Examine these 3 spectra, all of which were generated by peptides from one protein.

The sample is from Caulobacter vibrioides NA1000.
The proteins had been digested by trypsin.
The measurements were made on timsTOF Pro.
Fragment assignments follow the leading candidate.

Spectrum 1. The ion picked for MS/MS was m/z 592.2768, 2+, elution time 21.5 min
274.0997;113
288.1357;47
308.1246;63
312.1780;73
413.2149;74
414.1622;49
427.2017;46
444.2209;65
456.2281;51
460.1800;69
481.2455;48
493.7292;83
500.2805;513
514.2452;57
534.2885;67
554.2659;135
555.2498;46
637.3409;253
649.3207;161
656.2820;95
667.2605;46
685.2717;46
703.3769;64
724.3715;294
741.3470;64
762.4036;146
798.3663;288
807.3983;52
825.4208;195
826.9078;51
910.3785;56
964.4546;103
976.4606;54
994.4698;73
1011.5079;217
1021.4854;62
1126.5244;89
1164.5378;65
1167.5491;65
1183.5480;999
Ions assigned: {"y4": 500.2805, "y5": 637.3409, "y6": 724.3715, "y7": 825.4208, "y7 2+": 413.2149, "y8": 1011.5079, "y9": 1126.5244, "b4": 460.1800, "b8": 910.3785, "y7-H2O": 807.3983, "y8-NH3": 994.4698, "y9-NH3 2+": 555.2498, "parent": 1183.5480}
Call: GDWTSHPEVR
Probability: 0.99
Lower-ranked matches: n/a

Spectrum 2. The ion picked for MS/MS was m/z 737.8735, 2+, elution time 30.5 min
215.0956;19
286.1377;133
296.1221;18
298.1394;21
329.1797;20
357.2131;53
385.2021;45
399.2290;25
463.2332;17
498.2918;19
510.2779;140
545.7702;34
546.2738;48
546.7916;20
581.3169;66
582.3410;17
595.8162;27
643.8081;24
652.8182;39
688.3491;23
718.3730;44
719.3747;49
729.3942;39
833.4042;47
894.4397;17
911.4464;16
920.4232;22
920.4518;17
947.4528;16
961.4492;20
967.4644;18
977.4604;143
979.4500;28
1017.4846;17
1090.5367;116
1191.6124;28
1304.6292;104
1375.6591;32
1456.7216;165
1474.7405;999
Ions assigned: {"y4": 510.2779, "y5": 581.3169, "y6": 718.3730, "y7": 833.4042, "y8": 920.4232, "y9": 977.4604, "y10": 1090.5367, "y10 2+": 545.7702, "y12": 1304.6292, "y12 2+": 652.8182, "y13": 1375.6591, "y13 2+": 688.3491, "b3": 286.1377, "b4": 385.2021, "b5": 498.2918, "b9": 894.4397, "y12-H2O 2+": 643.8081, "b10-H2O": 947.4528, "a4": 357.2131, "parent": 1474.7405}
Call: VADVIGSDHAPHTR
Probability: 0.99
Lower-ranked matches: n/a

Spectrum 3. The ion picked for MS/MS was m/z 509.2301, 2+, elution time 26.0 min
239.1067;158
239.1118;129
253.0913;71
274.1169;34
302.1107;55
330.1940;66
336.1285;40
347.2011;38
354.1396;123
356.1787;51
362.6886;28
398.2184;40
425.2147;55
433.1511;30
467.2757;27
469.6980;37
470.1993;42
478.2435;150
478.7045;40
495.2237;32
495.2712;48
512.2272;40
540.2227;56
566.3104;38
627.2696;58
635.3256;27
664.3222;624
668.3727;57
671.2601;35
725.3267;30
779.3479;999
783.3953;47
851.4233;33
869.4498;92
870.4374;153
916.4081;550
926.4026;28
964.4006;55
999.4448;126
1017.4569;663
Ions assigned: {"y3": 347.2011, "y4": 478.2435, "y5": 664.3222, "y6": 779.3479, "y7": 916.4081, "b2": 239.1118, "b3": 354.1396, "b4": 540.2227, "b5": 671.2601, "b5 2+": 336.1285, "a4": 512.2272, "parent": 1017.4569, "int HD": 253.0913, "int DW-CO": 274.1169, "int DW": 302.1107, "int DWM": 433.1511}
Call: THDWMATR
Probability: 0.99
Lower-ranked matches: n/a

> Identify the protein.
Dihydroorotase (CCNA_00392, A0A0H3C5S1).

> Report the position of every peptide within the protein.
GDWTSHPEVR (198-207), VADVIGSDHAPHTR (298-311), THDWMATR (389-396).

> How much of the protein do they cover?
Coverage = 32/444 residues = 7%.